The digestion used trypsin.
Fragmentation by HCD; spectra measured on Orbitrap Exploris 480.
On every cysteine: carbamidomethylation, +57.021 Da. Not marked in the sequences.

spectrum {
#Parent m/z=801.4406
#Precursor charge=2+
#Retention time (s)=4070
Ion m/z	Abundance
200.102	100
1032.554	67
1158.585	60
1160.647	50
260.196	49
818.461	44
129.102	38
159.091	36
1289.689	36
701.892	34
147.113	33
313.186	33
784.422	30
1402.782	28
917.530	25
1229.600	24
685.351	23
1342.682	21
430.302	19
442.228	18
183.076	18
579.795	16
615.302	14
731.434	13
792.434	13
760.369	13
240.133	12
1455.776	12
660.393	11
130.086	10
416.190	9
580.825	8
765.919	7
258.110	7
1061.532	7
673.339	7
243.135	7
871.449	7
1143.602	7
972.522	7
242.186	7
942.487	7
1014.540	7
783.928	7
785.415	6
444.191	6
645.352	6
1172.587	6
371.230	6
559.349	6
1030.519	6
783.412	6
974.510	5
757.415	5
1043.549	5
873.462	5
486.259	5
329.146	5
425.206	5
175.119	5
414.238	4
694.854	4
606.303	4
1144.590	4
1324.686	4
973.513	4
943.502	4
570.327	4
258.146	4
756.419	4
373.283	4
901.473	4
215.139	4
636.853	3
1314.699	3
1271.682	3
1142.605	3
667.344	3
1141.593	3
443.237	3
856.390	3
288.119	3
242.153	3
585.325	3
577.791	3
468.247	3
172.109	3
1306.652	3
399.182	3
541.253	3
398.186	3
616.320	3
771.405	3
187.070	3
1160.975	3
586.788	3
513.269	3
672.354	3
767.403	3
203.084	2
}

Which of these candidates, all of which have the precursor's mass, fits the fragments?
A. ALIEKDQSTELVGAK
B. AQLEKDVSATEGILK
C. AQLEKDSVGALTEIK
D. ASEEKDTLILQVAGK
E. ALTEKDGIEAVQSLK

Answer: B (AQLEKDVSATEGILK).

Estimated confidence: 0.99
Ions assigned: {"y1-H2O": 129.10, "y1-NH3": 130.09, "y1": 147.11, "a2": 172.11, "b2-NH3": 183.08, "internal-EG": 187.07, "b2": 200.10, "internal-LE-CO": 215.14, "internal-EK-H2O": 240.13, "y2-H2O": 242.19, "internal-LE": 243.14, "internal-EK": 258.15, "y2": 260.20, "internal-TEG": 288.12, "b3": 313.19, "internal-LEK": 371.23, "y3": 373.28, "b4-NH3": 425.21, "y4": 430.30, "b4": 442.23, "internal-LEKD": 486.26, "b10-H2O++": 513.27, "y5": 559.35, "b5": 570.33, "b11-H2O++": 577.79, "y11++": 580.83, "b11++": 586.79, "b12-H2O++": 606.30, "b12++": 615.30, "y12++": 645.35, "y6": 660.39, "b6-H2O": 667.34, "b6": 685.35, "y13++": 701.89, "y7": 731.43, "a7": 756.42, "y14-NH3++": 757.42, "y14++": 765.92, "b7-NH3": 767.40, "b7": 784.42, "parent-H2O++": 792.43, "y8": 818.46, "b8": 871.45, "y9": 917.53, "b9": 942.49, "y10-H2O": 1014.54, "y10": 1032.55, "b10": 1043.55, "a11": 1144.59, "y11": 1160.65, "b11": 1172.59, "b12": 1229.60, "y12-H2O": 1271.68, "y12": 1289.69, "b13-H2O": 1324.69, "b13": 1342.68, "y13": 1402.78, "b14": 1455.78}